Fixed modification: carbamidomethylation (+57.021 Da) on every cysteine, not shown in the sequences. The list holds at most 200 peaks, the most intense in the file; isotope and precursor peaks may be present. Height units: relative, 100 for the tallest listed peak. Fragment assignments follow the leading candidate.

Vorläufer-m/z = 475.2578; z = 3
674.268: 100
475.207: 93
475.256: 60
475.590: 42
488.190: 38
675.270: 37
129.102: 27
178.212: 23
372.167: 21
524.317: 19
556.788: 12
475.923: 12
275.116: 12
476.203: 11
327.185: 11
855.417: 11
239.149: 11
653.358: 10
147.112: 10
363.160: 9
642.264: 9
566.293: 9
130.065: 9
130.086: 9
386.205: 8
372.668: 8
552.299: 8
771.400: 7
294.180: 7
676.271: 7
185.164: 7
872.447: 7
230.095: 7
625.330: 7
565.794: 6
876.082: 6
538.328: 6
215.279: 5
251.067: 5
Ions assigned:
ion	m/z
y1 +K	147.112
y2 +F	294.180
y6	771.400
y6++	386.205
b4	524.317
b5 +E	653.358
b5++	327.185
b7 +SD	855.417
b9++ +KF	565.794
y1-H2O	129.102
y1-NH3	130.086
b9-H2O++	556.788
precursor+++	475.256
precursor+++ M+1	475.590
precursor+++ M+2	475.923
Likeliest peptide: [Delta:H(2)C(2)]-VRLEESDKFFK
P(correct): 55%
Observed mass: 1422.752 Da

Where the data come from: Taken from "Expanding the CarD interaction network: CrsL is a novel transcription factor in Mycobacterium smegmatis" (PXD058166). The sample was taken from Mycolicibacterium smegmatis. Recorded for this sample: material: cells; genotype: CarD-FLAG; treatment: anhydrotetracycline induction; dose: 1 ng/mL anhydrotetracycline; time: stationary phase (24 h); medium: Middlebrook 7H9 with 0.2% glycerol and 0.05% Tween 80; extract: anti-FLAG immunoprecipitation eluate. The digestion used trypsin. The peptide ions were fragmented by HCD; the mass spectrometer was Orbitrap Fusion Lumos.